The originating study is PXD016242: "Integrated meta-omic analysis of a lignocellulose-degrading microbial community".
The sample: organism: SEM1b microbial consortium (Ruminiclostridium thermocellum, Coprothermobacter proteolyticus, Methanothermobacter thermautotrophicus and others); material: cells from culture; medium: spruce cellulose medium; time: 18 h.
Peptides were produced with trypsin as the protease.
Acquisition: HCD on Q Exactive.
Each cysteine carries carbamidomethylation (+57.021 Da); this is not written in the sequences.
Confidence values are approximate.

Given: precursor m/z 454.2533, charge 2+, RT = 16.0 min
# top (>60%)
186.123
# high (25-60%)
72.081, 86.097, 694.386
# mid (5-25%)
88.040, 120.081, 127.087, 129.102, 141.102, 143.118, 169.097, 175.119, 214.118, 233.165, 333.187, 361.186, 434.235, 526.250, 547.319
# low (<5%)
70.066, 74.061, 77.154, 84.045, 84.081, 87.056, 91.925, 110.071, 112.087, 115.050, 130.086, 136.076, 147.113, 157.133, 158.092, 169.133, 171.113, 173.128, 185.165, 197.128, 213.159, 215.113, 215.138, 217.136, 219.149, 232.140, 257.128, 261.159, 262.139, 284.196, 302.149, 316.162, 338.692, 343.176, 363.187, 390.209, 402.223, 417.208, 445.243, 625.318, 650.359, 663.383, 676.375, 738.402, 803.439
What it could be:
#1 NVFLTTGR [0.99]
Theoretical neutral mass: 906.4923 Da
Precursor error: -0.3 ppm
Intensity explained: 70%
Bond coverage: 6 of 7
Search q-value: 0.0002
Taxon: Coprothermobacter proteolyticus
Order not fixed by the main ion series: N1-V2
What each peak is: 186.123 [a2], 86.097 [imm. L/I], 694.386 [y6], 72.081 [imm. V], 214.118 [b2], 120.081 [imm. F], 434.235 [y4], 547.319 [y5], 233.165 [int FL-CO], 175.119 [y1], 361.186 [b3], 333.187 [y3], 158.092 [y1-NH3], 261.159 [int FL], 87.056 [a1], 316.162 [y3-NH3], 112.087 [imm. R-NH3], 232.140 [y2], 215.113 [y2-NH3], 74.061 [imm. T], 215.138 [int LT], 417.208 [y4-NH3], 338.692 [y6-H2O 2+], 197.128 [int LT-H2O], 445.243 [prec-H2O 2+], 343.176 [b3-H2O]